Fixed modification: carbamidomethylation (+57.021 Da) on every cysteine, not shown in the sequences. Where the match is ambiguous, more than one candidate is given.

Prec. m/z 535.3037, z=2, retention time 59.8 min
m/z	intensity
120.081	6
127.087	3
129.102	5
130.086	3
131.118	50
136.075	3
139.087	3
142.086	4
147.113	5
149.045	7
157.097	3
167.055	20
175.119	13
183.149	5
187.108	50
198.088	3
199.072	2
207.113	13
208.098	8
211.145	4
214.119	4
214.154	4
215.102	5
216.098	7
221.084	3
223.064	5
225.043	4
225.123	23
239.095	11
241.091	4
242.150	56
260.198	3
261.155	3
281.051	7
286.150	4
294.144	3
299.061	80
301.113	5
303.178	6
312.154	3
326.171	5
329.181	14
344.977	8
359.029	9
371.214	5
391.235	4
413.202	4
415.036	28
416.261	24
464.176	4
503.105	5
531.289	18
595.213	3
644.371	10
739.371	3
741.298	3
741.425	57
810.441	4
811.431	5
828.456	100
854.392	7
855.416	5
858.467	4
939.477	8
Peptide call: LQSPIDIQR
Chance of being right: 99%
Theoretical neutral mass: 1068.5928 Da; Mass error: +0.1 ppm; Matched intensity: 48%; Bonds covered: 7 of 8; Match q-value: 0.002; Measured neutral mass: 1068.593 Da
Peaks accounted for:
175.119,y1
183.149,PI-CO internal
198.088,QS-H2O internal
211.145,PI internal
214.154,a2
216.098,QS internal
225.123,b2-NH3
242.150,b2
286.150,y2-NH3
303.178,y2
312.154,b3-NH3
326.171,PID internal
329.181,b3
371.214,y6^2
413.202,SPID internal
416.261,y3
531.289,y4
644.371,y5
741.425,y6
810.441,y7-H2O
811.431,y7-NH3
828.456,y7

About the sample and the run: Species in the dataset: Physcomitrium patens and Arabidopsis thaliana. The protein sample was treated with trypsin for digestion. The instrument used was Q Exactive.